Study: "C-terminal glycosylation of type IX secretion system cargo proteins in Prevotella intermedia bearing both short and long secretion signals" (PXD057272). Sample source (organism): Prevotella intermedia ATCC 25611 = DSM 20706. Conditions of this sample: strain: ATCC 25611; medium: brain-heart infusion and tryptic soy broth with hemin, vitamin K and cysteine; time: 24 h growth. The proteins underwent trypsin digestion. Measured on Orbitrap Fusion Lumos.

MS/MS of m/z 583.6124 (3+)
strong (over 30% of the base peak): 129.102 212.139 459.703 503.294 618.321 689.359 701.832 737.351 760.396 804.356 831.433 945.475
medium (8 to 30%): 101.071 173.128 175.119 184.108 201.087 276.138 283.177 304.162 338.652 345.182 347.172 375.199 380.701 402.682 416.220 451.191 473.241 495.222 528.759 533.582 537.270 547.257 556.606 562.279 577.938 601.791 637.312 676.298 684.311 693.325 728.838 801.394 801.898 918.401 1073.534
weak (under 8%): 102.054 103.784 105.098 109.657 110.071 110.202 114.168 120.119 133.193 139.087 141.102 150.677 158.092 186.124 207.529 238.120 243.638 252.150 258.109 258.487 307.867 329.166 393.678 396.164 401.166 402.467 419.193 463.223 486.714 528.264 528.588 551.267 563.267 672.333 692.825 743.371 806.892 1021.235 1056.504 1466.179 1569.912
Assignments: 760.396: y7; 689.359: y6; 737.351: y14^2; 503.294: y4; 831.433: y8; 701.832: y13^2; 945.475: y9; 618.321: y5; 212.139: b2-64; 804.356: b7; 459.703: b8^2; 276.138: b2; 637.312: y12^2; 676.298: b6; 175.119: y1; 693.325: y13-17^2; 547.257: b5; 375.199: y3; 402.682: b7^2; 562.279: p-64^3; 380.701: y7^2; 347.172: b3; 577.938: p-17^3; 201.087: internal-AE; 345.182: y6^2; 528.759: y10-17^2; 601.791: y11^2; 728.838: y14-17^2; 801.898: y15^2 isotope; 338.652: b6^2; 495.222: b9^2; 1073.534: y10; 416.220: y8^2; 918.401: b8; 537.270: y10^2; 304.162: y2; 101.071: imm. Q; 801.394: y15^2; 283.177: b3-64; 451.191: b8-17^2; 473.241: y9^2; 692.825: y13-18^2; 672.333: y6-17; 1056.504: y10-17; 158.092: y1-17; 401.166: internal-AEAE; 252.150: y4^2; 743.371: y7-17; 393.678: b7-18^2; 528.264: y10-18^2; 486.714: b9-17^2; 258.109: internal-EQ; 329.166: b3-18; 243.638: y4-17^2; 102.054: imm. E
Ranking:
  M(ox)KAEAEQNAAADKAER [99%]
PTMs: oxidation on M1 | Theoretical neutral mass: 1747.8159 Da | Mass error: -0.3 ppm | Intensity explained: 82% | Bond coverage: 15 of 15 | Stretches of unproven order: none